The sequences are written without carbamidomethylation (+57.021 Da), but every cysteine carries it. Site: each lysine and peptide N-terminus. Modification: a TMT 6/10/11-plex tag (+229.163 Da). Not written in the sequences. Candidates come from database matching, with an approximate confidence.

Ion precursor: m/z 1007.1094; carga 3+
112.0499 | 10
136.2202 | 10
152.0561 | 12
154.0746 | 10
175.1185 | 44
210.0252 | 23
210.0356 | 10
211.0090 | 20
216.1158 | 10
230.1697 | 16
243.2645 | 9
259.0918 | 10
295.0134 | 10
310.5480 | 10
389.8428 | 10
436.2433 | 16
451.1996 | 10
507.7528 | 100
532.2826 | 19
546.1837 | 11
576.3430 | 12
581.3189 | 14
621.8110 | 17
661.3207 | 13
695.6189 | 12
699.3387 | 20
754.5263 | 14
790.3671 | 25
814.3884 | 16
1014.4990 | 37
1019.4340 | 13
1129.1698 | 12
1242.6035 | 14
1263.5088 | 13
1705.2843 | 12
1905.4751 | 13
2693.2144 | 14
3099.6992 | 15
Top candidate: RGGPGGGMDVEQQEEEDNDEEAAAGSR
Reliability: 0.90
Lower-ranked matches: none found
Monoisotopic mass: 3018.3060 Da; Explained intensity: 52%; Bond coverage: 9 of 26; Source protein: BLOC-1-related complex subunit 6 (BORCS6, Q96GS4); Position in protein: 128-154; Observed mass: 3018.306 Da; Stretches of unproven order: R1-D9, V10-E11, Q12-E14, E16-D17, N18-D19, A22-S26
Peak assignments:
- 175.1185: y1
- 230.1697: whole tag
- 259.0918: int EE
- 507.7528: b9^2
- 532.2826: y6
- 621.8110: b11^2
- 661.3207: y7
- 790.3671: y8
- 814.3884: b14^2
- 1014.4990: b9
- 1019.4340: y10
- 1242.6035: b11
- 1263.5088: y12

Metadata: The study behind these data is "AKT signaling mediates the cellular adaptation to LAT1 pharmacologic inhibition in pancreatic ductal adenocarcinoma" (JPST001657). Sample source (organism): Homo sapiens. Conditions of this sample: strain: MIA PaCa-2; material: cells. Peptides were generated by digestion with trypsin. MS/MS acquired on Q Exactive.